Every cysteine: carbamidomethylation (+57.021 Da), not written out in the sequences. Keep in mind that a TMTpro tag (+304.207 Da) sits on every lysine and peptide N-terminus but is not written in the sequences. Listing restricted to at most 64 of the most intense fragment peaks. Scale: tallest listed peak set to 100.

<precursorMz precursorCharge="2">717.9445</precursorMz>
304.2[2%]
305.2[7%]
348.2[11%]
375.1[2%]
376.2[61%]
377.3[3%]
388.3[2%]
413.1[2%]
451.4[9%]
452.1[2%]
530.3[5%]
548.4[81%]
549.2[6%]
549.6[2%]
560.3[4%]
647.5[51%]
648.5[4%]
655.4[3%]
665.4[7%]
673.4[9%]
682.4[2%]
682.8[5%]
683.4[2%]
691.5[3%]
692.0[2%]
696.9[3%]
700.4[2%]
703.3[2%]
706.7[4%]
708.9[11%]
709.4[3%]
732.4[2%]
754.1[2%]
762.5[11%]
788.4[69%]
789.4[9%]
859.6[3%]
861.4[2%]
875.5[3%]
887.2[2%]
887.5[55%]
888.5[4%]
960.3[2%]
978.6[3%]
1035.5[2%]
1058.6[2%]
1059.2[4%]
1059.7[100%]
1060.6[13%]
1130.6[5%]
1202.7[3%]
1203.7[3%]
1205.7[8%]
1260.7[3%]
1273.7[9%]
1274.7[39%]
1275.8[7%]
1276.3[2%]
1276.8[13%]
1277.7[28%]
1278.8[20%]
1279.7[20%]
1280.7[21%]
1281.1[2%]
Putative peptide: APSIDVPK, secure
Modifications: only the fixed ones; Formula: C53[13C]14H113N11[15N]4O18; Calculated mass: 1433.8739 Da; Backbone bonds with an ion: 6 of 7; Species: Streptomyces formicae; Neutral mass: 1433.874 Da; Order taken from the database: P2-S3
Annotation: 348.2 (a1), 376.2 (b1), 377.3 (b1 iso1), 451.4 (y1), 548.4 (y2), 549.2 (y2 iso1), 560.3 (b3), 647.5 (y3), 648.5 (y3 iso1), 655.4 (b4-H2O), 673.4 (b4), 708.9 (p-H2O^2), 762.5 (y4), 788.4 (b5), 789.4 (b5 iso1), 859.6 (a6), 875.5 (y5), 887.5 (b6), 888.5 (b6 iso1), 1059.7 (y7), 1060.6 (y7 iso1)

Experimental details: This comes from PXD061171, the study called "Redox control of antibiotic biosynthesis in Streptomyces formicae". The sample under study is from Streptomyces formicae. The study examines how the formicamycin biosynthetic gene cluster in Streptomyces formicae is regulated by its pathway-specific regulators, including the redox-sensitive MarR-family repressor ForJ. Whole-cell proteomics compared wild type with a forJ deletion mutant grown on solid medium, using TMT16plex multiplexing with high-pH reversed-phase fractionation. The sample: material: whole-cell biomass; medium: SFM agar; time: 5 days growth. The proteins were cleaved with trypsin. The spectra come from Orbitrap Eclipse, and fragmentation was by CID. The fragment scans are low resolution (about ±0.5 m/z).